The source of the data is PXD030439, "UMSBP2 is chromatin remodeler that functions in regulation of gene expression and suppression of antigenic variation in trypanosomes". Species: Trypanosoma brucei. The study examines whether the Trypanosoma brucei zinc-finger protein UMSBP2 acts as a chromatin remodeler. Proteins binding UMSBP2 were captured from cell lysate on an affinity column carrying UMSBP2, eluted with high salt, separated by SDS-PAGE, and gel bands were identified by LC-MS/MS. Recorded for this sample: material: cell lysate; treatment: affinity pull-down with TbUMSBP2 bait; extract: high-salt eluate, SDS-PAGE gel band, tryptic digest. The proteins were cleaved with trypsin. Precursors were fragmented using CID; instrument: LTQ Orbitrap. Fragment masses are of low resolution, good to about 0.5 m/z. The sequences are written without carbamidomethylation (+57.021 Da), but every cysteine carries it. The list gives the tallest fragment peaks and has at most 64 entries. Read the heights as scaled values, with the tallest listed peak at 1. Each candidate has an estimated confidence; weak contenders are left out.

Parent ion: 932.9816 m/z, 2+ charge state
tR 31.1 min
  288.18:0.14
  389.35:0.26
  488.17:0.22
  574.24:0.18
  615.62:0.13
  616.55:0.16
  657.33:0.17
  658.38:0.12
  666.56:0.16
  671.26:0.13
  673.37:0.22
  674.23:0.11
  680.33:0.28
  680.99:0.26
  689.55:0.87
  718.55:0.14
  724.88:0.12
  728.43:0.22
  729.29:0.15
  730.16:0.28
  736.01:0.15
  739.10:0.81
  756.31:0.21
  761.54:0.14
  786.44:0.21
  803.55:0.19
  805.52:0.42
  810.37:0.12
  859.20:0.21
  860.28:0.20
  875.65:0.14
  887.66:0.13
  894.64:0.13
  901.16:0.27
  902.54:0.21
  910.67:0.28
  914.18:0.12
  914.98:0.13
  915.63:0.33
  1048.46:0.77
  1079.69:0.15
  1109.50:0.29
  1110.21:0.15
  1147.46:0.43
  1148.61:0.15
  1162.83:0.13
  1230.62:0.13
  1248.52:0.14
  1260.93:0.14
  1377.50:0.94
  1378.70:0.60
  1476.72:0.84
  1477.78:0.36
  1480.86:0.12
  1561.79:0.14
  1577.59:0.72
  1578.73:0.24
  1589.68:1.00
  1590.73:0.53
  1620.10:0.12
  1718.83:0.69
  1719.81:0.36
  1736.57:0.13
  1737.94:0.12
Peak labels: y(3) (389.35); y(4) (488.17); y(6) (718.55); y(9) (1109.50); y(13) (1480.86); y(14) (1577.59); b(2) (288.18); b(6) (657.33); b(7) (756.31); b(9) (1048.46); b(10) (1147.46); b(10) 2+ (574.24); b(11) (1248.52); b(12) (1377.50); b(12) 2+ (689.55); b(13) (1476.72); b(14) (1589.68); b(15) (1718.83); b(11)-H2O (1230.62); a(7) (728.43); a(14) (1561.79); b(13) 2+ or b(7)-NH3 (739.10); b(10) 13C (1148.61); b(12) 13C (1378.70); b(13) 13C (1477.78); y(14) 13C (1578.73); b(14) 13C (1590.73); b(15) 13C (1719.81)
Match: MRPGTNVYEVTEVIEK
Confidence: 99%
Lower-ranked matches: nothing close
PTMs: none
Explained intensity: 64%
Cleavages seen: 11 of 15
Source protein: Aminopeptidase, putative (Tb10.61.1870, Q387N9)
Residues whose order the peaks leave open: M1-R2, G4-N6, Y8-E9